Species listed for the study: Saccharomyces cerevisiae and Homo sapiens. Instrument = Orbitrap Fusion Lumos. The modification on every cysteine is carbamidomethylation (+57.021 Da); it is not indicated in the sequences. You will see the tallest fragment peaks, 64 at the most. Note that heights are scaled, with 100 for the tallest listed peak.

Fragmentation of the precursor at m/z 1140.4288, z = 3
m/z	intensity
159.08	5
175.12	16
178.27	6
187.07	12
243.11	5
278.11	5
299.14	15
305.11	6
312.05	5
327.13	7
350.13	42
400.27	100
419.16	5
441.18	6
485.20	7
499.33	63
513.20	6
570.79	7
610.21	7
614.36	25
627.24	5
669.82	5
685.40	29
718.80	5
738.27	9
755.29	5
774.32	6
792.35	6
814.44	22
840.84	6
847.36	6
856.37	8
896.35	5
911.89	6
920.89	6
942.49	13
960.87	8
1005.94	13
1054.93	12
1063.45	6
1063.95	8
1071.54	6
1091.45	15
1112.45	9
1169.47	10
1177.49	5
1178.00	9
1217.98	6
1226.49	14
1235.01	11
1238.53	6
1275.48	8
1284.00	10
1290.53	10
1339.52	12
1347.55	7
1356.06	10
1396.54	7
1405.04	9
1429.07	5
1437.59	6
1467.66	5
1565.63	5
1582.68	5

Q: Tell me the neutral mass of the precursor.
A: Multiplying (m/z − 1.00728) by 3 gives a neutral mass of 3418.265 Da.

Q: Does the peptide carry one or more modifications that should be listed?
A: Yes. The peptide carries the following: phosphorylation on S17 and phosphorylation on S19.

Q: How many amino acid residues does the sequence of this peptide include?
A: The peptide is 28 residues long.

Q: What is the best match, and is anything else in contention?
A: GEYYNQDNNDGLEEDES(ph)ES(ph)EQEADVPKR [firm]

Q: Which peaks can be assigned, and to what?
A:
159.08: a2
175.12: y1
187.07: b2
243.11: internal-NQ
278.11: internal-YN
299.14: internal-YY-28
327.13: internal-YY
350.13: b3
400.27: y3
441.18: internal-YYN
485.20: a4
499.33: y4
513.20: b4
570.79: y10-98^2
610.21: b5-17
614.36: y5
627.24: b5
685.40: y6
718.80: y12-98^2
738.27: b6-17
755.29: b6
814.44: y7
840.84: y14-98^2
942.49: y8
1054.93: y18-98^2
1071.54: y9
1112.45: y19-98^2
1169.47: y20-98^2
1226.49: y21-98^2
1238.53: y10
1275.48: y21^2
1284.00: y22-98^2
1405.04: y24-98^2
1565.63: y13-98